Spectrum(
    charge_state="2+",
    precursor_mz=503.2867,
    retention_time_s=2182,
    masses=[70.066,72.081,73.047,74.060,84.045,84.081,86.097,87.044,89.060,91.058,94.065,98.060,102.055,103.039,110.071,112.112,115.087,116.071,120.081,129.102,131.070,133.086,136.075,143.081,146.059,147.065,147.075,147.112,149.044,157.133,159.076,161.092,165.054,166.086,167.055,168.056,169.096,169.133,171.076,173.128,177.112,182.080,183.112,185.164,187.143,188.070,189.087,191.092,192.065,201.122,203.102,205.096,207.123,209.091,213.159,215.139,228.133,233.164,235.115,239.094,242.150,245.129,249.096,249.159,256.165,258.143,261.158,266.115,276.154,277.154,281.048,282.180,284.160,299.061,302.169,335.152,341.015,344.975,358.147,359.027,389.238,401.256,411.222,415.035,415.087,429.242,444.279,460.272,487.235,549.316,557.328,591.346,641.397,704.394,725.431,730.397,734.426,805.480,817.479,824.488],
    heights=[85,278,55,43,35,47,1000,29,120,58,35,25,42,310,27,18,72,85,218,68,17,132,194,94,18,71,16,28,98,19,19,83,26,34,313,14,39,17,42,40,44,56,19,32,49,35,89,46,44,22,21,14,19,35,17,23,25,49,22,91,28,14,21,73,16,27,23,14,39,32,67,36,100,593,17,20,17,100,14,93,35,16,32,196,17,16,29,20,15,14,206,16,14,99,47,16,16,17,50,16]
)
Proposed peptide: STLFPAIEK
Confidence: near certain
Calculated mass: 1004.5542 Da
Mass error: +4.6 ppm
Backbone bonds with an ion: 7 of 8
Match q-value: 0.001
Protein match: Midasin (MDN1, Q9NU22)
Order not shown by the fragments: S1-T2
Peak assignments: y(1) at 147.112 | y(2) at 276.154 | y(3) at 389.238 | y(4) at 460.272 | y(5) at 557.328 | y(6) at 704.394 | y(7) at 817.479 | b(2) at 189.087 | b(3) at 302.169 | y(1)-H2O at 129.102 | y(2)-H2O at 258.143 | b(2)-H2O at 171.076 | b(3)-H2O at 284.160 | a(2) at 161.092 | internal-PAI at 282.180 | internal-PAIE at 411.222 | internal-LFPA at 429.242 | P immonium at 70.066 | T immonium at 74.060 | E-H2O immonium at 84.045 | K-NH3 immonium at 84.081 | L/I immonium at 86.097 | E immonium at 102.055 | F immonium at 120.081

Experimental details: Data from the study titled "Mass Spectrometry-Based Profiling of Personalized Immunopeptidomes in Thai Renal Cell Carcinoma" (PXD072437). Organism: Homo sapiens. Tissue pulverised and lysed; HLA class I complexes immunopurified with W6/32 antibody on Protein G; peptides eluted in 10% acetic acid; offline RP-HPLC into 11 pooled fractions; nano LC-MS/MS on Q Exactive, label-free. Sample conditions: material: kidney tumour tissue; clinical group: renal cell carcinoma; extract: HLA class I immunopeptides (W6/32 immunoprecipitation); fraction: 4. The peptides were measured without protease digestion. Instrument of acquisition: Q Exactive HF.